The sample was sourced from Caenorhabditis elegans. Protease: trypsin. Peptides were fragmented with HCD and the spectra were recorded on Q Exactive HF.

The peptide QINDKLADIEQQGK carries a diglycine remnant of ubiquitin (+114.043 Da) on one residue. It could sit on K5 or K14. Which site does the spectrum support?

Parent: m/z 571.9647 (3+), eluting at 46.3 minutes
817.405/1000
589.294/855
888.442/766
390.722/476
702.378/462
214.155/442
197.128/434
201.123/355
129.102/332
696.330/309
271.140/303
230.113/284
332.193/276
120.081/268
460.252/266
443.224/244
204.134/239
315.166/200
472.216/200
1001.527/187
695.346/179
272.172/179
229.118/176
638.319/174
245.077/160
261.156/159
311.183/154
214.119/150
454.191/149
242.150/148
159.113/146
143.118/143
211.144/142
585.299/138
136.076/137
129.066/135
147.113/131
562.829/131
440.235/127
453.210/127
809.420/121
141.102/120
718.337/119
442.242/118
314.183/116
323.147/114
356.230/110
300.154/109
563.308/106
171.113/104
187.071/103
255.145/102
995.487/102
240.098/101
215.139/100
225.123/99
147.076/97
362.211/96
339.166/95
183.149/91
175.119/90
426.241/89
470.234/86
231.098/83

The modification is placed on K5, which gives QINDK[GG]LADIEQQGK. Take y5 at 589.294, y7 at 817.405 and y8 at 888.442: this evidence fits K5 and not K14.

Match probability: 0.99
What each peak is: 817.405 y7, 589.294 y5, 888.442 y8, 702.378 y6, 214.155 a2, 201.123 internal DI-CO, 129.102 y1-H2O, 696.330 b5-NH3, 332.193 y3, 460.252 y4, 443.224 y4-NH3, 204.134 y2, 315.166 y3-NH3, 472.216 internal NDK[GG], 1001.527 y9, 695.346 b5-H2O, 229.118 internal DI, 454.191 b4-NH3, 242.150 b2, 585.299 internal INDK[GG], 147.113 y1, 440.235 b7-H2O++, 453.210 b4-H2O, 809.420 b6-NH3, 442.242 y4-H2O, 314.183 y3-H2O, 356.230 internal K[GG]L, 300.154 internal LAD, 187.071 internal AD, 995.487 b8-NH3, 225.123 b2-NH3, 339.166 b3-NH3